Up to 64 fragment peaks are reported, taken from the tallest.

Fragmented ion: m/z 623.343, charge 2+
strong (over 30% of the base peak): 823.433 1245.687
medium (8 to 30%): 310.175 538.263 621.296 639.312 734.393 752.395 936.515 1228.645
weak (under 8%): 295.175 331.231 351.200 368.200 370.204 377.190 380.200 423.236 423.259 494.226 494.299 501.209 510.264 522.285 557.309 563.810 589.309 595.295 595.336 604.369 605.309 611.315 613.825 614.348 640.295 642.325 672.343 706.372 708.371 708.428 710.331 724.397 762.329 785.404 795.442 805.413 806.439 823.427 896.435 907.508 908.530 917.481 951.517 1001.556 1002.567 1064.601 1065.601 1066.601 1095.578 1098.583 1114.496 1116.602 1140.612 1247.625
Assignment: no confident match
Neutral mass: 1244.671 Da

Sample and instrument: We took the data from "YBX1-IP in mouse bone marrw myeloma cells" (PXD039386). Source organism: Mus musculus. Sample conditions: material: bone marrow myeloma cells; treatment: immunoprecipitation with anti-YBX1 antibody; extract: YBX1 immunoprecipitate, in-gel trypsin digest. Protease used: trypsin. Tandem mass spectra were obtained on Q Exactive HF by means of CID fragmentation.